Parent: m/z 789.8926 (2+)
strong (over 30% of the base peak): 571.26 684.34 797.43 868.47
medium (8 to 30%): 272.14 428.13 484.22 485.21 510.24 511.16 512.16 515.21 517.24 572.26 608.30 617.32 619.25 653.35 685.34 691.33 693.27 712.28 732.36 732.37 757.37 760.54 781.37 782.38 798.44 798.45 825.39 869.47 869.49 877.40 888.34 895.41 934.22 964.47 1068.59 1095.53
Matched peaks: 272.14: y2 +PR; 484.22: y4 +PD; 571.26: y5 +S; 684.34: y6 +L; 797.43: y7 +L; 868.47: y8 +A; 1068.59: y10 +TV; 608.30: y11²⁺ +M(ox); 511.16: b4; 895.41: b8; 1095.53: b10 +LS; 693.27: b6-H2O; 877.40: b8-H2O; 512.16: b4 isotope; 572.26: y5 isotope; 685.34: y6 isotope; 798.44: y7 isotope; 869.47: y8 isotope
Likeliest peptide: YAEM(ox)TVALLSPDPR
Probability correct: 0.99
Not ruled out: -
Mods: oxidation on M4 | Molecular formula: C69H111N17O23S | Explained intensity: 66%

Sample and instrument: Taxonomy: Euglena gracilis. Euglena gracilis cells were grown aerobically in nitrogen-free medium and then shifted to sealed, dark, non-shaken anaerobic incubation for 2 days, to study metabolic adaptation to anoxia. Global proteome, phosphoproteome and ubiquitome were profiled with three biological replicates per condition; these runs are the ubiquitinome (K-GG enriched) set. Recorded for this sample: strain: NIES-48; material: cells; treatment: anaerobic (sealed, dark, no shaking, 2 days); medium: nitrogen-free modified Cramer-Myers medium pH 3.5; extract: K-epsilon-GG ubiquitin remnant peptide enrichment; method: timsTOF HT, 60 min gradient, DDA. The sample was digested using trypsin. Expect fragment mass errors of up to 0.5 m/z.